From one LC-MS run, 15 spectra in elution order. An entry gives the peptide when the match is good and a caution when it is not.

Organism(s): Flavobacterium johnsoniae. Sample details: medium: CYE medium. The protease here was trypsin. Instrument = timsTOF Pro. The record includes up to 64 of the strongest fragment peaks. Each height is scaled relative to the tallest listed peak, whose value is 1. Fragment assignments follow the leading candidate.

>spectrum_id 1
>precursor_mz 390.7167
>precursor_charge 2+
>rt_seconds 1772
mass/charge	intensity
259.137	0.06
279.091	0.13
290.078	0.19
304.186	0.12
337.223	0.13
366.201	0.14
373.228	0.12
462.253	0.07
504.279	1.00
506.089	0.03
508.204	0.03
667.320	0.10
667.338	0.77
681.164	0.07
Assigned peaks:
- 504.279: y5+
- 667.338: y6+ +Y
Proposed sequence: LYQAASK (prob. 0.90)
Share of listed intensity explained: 60%
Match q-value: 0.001

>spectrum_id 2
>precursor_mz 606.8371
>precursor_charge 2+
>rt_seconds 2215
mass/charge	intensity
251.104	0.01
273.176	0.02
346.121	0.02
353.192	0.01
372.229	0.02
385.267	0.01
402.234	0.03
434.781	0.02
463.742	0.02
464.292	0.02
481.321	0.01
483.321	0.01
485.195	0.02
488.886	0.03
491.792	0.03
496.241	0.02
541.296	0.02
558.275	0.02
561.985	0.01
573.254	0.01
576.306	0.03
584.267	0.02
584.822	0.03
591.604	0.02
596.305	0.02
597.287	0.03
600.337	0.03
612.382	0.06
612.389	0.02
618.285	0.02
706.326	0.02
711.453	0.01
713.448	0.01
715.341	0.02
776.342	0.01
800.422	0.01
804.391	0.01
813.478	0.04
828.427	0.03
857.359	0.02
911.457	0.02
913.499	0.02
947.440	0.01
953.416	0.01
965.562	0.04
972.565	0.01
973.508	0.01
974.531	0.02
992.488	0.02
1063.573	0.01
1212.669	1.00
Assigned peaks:
- 612.382: y5+
- 711.453: y6+ +V
- 491.792: y8++ +DR
- 346.121: b3+ +TED
- 715.341: b6+ +RVN
- 828.427: b7+ +L
- 481.321: y4-NH3+
- 965.562: y8-NH3+
- 485.195: b4-NH3+
- 584.267: b5-NH3+
- 800.422: a7+
- 1212.669: precursor+
Proposed sequence: TEDRVNLPIR (prob. 0.90)
Share of listed intensity explained: 63%
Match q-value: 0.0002

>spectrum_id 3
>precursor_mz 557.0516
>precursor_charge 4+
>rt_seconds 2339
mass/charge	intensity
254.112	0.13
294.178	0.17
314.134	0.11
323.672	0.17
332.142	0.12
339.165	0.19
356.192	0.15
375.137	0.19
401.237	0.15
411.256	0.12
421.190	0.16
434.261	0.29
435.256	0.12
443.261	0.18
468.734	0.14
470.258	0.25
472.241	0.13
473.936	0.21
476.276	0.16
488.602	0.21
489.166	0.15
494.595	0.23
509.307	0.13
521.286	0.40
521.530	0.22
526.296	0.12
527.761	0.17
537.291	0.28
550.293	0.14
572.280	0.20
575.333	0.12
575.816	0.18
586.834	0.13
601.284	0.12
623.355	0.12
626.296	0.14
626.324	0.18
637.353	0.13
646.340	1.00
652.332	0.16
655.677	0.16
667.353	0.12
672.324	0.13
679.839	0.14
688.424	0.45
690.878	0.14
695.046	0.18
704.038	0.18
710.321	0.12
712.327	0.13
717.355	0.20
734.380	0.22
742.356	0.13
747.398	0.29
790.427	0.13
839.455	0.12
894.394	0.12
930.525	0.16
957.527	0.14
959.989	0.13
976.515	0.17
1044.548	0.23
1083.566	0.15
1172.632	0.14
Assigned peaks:
- 434.261: y4+
- 646.340: y6+ +PD
- 323.672: y6++
- 747.398: y7+ +T
- 1044.548: y10+ +PTV
- 1172.632: y11+ +K
- 586.834: y11++
- 790.427: b14++
- 314.134: TPD internal
Proposed sequence: VKDMIEHSLKPTVTPDTSVK (prob. 0.90)
Share of listed intensity explained: 21%
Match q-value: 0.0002

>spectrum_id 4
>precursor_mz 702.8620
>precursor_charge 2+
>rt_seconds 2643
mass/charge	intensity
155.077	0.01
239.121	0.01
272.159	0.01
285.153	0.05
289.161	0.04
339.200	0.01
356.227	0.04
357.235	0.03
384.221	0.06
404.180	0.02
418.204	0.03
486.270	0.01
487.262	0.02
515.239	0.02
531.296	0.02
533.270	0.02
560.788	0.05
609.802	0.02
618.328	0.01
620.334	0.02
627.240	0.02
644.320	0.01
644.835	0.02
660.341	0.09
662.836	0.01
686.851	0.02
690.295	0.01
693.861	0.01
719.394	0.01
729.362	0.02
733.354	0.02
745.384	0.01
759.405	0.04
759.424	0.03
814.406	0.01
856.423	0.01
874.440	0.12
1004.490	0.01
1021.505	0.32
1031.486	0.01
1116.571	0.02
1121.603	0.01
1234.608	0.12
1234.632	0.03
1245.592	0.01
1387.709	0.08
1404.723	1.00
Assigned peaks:
- 289.161: y2+ +NR
- 560.788: y10++
- 1234.608: y11+ +N
- 285.153: b2+ +K[Acetyl]N
- 1116.571: b10+
- 693.861: precursor-H2O++
- 1404.723: precursor+
Proposed sequence: K[Acetyl]NSKNTISNSNR (prob. 0.50) / [Acetyl]-KNSKNTISNSNR (prob. 0.40)

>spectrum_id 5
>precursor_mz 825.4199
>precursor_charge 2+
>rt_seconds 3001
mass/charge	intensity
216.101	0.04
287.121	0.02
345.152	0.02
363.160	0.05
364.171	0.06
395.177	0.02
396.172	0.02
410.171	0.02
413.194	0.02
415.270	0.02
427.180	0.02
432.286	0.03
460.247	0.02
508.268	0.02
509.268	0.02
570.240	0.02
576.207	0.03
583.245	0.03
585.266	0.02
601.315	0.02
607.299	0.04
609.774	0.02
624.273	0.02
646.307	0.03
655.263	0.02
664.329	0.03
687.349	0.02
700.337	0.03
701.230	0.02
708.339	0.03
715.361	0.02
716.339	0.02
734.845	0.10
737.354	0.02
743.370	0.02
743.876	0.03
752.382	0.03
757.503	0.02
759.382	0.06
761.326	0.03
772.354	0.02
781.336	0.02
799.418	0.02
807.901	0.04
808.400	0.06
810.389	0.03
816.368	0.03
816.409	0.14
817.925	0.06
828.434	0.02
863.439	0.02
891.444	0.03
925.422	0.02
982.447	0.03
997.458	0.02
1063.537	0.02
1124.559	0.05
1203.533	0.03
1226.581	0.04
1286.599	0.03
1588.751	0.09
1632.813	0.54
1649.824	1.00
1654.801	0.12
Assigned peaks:
- 432.286: y4+
- 759.382: y7+ +PDD
- 1124.559: y10+ +DHL
- 413.194: b3+ +QHF
- 891.444: b7+
- 609.774: b10++ +PDD
- 752.382: y13-H2O++
- 395.177: b3-H2O+
- 396.172: b3-NH3+
- 508.268: b4-H2O+
- 624.273: b5-NH3+
- 761.326: b6-NH3+
- 708.339: b12-NH3++
- 743.370: b13-H2O++
- 816.409: precursor-H2O++
- 1649.824: precursor+
- 743.876: b13-H2O++ isotope
Proposed sequence: QHFIDHLPDDITAK (prob. 0.90)
Share of listed intensity explained: 44%
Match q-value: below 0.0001

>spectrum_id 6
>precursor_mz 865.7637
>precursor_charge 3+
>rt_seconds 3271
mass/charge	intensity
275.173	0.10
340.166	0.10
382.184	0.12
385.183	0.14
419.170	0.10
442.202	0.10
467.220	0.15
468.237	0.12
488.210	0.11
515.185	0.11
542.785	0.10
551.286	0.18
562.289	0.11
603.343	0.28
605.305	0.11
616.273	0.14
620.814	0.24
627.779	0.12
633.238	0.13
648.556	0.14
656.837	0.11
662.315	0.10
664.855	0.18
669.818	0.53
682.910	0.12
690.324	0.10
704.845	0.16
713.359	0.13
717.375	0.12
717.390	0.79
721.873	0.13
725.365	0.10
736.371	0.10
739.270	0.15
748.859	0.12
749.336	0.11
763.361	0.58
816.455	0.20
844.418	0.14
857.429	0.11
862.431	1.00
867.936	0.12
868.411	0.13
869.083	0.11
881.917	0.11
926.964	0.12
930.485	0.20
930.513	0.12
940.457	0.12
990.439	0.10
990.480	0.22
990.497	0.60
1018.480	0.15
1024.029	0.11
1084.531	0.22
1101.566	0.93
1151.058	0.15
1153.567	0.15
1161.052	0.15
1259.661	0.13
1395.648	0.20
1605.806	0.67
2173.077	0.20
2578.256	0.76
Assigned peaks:
- 275.173: y2+ +QK
- 603.343: y5+ +SQI
- 717.390: y6+ +N
- 816.455: y7+ +V
- 930.513: y8+ +N
- 1101.566: y10+ +GN
- 551.286: y10++
- 664.855: y13++ +AGV
- 721.873: y14++ +N
- 1605.806: y15+ +Y
- 763.361: b7+
- 862.431: b8+ +V
- 990.497: b10+ +GA
- 1153.567: b11+ +Y
- 1395.648: b14+ +NAG
- 1084.531: y10-NH3+
- 620.814: y12-NH3++
- 713.359: y14-NH3++
- 2173.077: y22-NH3+
- 1151.058: y23-H2O++
- 844.418: b8-H2O+
- 385.183: VGNN internal
- 442.202: NNVN internal
Proposed sequence: IYEGSNVVGAYNAGVGNNVNSQIQK (prob. 0.99)
Share of listed intensity explained: 55%
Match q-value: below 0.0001

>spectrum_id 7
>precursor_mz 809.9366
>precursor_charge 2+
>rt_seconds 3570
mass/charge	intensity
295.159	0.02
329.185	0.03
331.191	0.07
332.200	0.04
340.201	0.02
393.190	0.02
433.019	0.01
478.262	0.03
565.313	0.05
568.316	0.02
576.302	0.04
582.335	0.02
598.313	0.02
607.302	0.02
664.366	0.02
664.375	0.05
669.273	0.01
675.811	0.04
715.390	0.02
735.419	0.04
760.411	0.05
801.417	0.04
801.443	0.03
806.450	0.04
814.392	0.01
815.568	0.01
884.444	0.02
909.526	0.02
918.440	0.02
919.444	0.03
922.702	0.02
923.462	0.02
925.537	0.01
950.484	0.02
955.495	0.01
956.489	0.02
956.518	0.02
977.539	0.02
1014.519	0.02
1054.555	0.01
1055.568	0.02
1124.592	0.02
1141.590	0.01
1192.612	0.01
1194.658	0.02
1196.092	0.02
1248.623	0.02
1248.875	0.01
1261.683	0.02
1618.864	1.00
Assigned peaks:
- 331.191: y3+ +PSK
- 478.262: y4+ +F
- 884.444: y8+
- 955.495: y9+ +A
- 1054.555: y10+ +V
- 1248.623: y12+ +GH
- 760.411: y15++ +GTI
- 565.313: b6+
- 664.375: b7+ +V
- 735.419: b8+ +A
- 806.450: b9+ +A
- 1141.590: b12+ +TSF
- 801.417: precursor-NH3++
Proposed sequence: VGTIGHVAATSFFPSK (prob. 0.99)
Share of listed intensity explained: 20%
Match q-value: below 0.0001

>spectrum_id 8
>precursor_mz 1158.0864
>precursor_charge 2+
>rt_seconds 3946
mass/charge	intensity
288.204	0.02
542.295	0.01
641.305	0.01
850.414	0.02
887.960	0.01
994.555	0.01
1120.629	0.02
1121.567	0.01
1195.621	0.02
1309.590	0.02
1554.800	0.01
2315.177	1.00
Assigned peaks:
- 288.204: y2+ +LR
- 994.555: y8+
- 1195.621: y11+ +GGS
- 542.295: b7+
- 1121.567: y10-NH3+
- 2315.177: precursor+
Proposed sequence: AGGGSVLYGSSAIGGSIHLNNDLR (prob. 0.60)

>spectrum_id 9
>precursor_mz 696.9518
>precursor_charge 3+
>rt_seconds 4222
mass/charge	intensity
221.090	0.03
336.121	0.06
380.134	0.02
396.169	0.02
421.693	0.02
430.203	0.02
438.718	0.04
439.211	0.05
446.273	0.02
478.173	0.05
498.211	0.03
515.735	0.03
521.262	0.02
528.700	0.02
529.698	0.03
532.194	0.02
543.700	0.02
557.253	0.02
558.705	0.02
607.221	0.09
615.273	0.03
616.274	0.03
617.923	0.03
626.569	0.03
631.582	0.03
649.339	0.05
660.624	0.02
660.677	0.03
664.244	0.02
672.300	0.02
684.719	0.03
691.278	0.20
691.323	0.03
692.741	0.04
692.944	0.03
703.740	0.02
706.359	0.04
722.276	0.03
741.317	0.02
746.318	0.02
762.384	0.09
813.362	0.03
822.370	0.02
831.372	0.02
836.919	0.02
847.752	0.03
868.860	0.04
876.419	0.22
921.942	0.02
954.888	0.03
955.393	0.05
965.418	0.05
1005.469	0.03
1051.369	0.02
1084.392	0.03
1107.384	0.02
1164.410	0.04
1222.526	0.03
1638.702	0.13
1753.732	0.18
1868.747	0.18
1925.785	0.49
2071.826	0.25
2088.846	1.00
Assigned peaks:
- 762.384: y7+
- 876.419: y8+ +N
- 438.718: y8++
- 1005.469: y9+ +E
- 746.318: y13++
- 1638.702: y14+ +F
- 1753.732: y15+ +D
- 1868.747: y16+ +D
- 1925.785: y17+ +G
- 221.090: b2+ +YG
- 336.121: b3+ +D
- 1084.392: b9+
- 607.221: b10++ +E
- 664.244: b11++ +N
- 692.741: b12++ +G
- 430.203: y8-NH3++
- 672.300: y12-NH3++
- 868.860: y15-NH3++
- 954.888: y17-NH3++
- 691.278: precursor-NH3+++
- 2088.846: precursor+
- 955.393: y17-NH3++ isotope
Proposed sequence: YGDDFMHSMENGGWDLSK (prob. 0.99)
Share of listed intensity explained: 68%
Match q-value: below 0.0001

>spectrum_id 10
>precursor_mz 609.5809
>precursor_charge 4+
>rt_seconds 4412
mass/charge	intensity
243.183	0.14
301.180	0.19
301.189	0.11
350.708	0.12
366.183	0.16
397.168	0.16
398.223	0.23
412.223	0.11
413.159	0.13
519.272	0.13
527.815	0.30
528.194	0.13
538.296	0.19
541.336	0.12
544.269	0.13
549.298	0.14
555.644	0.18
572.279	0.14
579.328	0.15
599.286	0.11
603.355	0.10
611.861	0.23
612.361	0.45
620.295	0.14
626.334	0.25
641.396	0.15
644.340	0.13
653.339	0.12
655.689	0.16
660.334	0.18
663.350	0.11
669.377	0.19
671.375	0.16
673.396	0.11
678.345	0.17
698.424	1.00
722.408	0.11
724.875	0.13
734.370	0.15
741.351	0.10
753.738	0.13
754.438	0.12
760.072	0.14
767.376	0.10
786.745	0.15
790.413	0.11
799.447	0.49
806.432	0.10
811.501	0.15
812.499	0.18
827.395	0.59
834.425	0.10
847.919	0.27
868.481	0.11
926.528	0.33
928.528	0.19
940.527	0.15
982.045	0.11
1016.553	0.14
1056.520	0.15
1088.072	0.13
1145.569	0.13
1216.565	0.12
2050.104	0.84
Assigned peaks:
- 301.189: y3+ +GPK
- 641.396: y7+
- 698.424: y8+ +G
- 811.501: y9+ +I
- 926.528: y10+ +D
- 527.815: y11++ +K
- 611.861: y13++ +PA
- 669.377: y14++ +D
- 799.447: y16++ +FI
- 982.045: y19++ +DIH
- 2050.104: y20+ +S
- 603.355: y13-NH3++
- 1016.553: y20-H2O++
- 1088.072: b22-NH3++
Proposed sequence: ASNLSDIHFIDPAKDIGGGLIGPK (prob. 0.90)
Share of listed intensity explained: 35%
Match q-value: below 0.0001

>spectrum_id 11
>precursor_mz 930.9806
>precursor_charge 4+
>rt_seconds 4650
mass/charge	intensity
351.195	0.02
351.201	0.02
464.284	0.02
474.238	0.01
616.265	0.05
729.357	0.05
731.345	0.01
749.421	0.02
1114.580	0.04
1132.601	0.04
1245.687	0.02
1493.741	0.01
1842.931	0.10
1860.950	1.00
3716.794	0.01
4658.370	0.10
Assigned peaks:
- 1860.950: b16+
- 1842.931: b16-H2O+
Proposed sequence: LYKDVLTFGQNLSFAYINKNGIGVGNQYNNSLR (prob. 0.60)

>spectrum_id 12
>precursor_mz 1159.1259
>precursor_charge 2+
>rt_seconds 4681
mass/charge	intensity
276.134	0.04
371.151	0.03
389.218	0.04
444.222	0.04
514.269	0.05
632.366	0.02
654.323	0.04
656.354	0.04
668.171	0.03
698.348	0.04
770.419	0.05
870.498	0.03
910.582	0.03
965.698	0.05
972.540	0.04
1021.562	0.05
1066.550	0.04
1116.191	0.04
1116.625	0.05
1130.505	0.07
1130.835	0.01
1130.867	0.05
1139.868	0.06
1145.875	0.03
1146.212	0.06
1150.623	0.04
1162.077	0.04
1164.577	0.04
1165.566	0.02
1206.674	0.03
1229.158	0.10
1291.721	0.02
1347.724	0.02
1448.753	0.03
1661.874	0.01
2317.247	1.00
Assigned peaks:
- 632.366: y6+
- 1116.625: y11+
- 1347.724: y14+ +GSS
- 1448.753: y15+ +T
- 1661.874: y17+ +NV
- 1021.562: y21++
- 276.134: b3+ +GFA
- 389.218: b4+ +L
- 770.419: b8+
- 1150.623: precursor-NH3++
- 2317.247: precursor+
Proposed sequence: GFALPAVNVTGSSTINGVLETAAK (prob. 0.90)
Share of listed intensity explained: 57%
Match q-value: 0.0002

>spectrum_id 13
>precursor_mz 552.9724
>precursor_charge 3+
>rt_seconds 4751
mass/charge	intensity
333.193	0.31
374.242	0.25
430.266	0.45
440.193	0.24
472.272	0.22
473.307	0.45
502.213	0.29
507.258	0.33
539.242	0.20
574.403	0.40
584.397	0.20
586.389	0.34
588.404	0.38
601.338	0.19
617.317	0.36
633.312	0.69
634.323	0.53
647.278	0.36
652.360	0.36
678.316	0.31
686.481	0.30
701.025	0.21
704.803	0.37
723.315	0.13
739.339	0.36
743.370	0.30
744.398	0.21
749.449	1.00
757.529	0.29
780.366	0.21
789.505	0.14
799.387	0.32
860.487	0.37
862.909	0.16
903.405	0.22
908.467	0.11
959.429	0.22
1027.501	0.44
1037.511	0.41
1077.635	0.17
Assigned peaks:
- 374.242: y3+ +LNK
- 473.307: y4+ +V
- 586.389: y5+ +L
- 749.449: y6+ +Y
- 908.467: b7+
- 860.487: y7-NH3+
Proposed sequence: KEFDIFQYLVLNK (prob. 0.90)
Share of listed intensity explained: 20%
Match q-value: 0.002

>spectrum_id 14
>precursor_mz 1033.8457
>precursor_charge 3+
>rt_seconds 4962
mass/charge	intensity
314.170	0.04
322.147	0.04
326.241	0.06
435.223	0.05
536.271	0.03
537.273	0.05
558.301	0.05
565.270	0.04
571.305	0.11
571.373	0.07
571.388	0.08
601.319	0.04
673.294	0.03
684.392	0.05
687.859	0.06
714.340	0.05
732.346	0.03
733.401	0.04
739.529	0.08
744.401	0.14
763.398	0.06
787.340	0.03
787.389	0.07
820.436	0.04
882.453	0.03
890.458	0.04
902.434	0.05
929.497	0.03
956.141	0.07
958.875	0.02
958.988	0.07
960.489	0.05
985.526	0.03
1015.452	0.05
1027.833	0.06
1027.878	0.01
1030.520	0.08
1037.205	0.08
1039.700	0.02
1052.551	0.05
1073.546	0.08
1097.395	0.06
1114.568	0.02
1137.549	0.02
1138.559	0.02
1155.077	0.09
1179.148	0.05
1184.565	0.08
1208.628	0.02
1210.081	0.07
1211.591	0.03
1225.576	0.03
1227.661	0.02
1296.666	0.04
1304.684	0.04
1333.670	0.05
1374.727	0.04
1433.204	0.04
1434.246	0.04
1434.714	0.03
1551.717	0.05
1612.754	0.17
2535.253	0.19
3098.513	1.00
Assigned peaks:
- 1137.549: y9+
- 1612.754: y13+
- 571.305: b6+
- 684.392: b7+ +I
- 985.526: b10+ +TEA
- 1227.661: b12+ +IE
- 1374.727: b13+ +F
Proposed sequence: IASDLAITEAIEFLPYQSDEQINDLYK (prob. 0.90)
Share of listed intensity explained: 10%
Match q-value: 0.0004

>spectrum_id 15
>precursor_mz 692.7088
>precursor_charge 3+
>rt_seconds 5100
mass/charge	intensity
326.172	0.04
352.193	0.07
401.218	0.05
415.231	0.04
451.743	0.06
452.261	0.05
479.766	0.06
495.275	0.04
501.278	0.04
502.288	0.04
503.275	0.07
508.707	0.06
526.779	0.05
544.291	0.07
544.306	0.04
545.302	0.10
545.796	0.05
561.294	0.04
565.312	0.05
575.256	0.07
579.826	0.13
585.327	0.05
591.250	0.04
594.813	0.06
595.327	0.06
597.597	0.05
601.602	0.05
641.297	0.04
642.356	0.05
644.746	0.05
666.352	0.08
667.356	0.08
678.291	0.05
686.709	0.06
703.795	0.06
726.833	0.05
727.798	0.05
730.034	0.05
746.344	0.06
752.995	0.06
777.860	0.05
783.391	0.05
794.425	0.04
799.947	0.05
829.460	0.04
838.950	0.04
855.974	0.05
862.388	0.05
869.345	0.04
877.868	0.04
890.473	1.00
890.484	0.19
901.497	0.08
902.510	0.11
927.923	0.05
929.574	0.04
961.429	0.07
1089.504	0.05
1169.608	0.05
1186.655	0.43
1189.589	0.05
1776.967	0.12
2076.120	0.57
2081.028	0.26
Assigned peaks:
- 565.312: y5+
- 890.473: y8+ +PVE
- 495.275: y9++ +V
- 1776.967: y15+
- 401.218: b3+ +WLT
- 901.497: b7+
- 544.291: b8++ +W
- 1186.655: b9+ +V
- 642.356: b10++ +P
- 829.460: y14-H2O++
- 686.709: precursor-H2O+++
- 2076.120: precursor+
- 326.172: PVE internal
Proposed sequence: WLTHLLHWVPVESGVFR (prob. 0.90)
Share of listed intensity explained: 45%
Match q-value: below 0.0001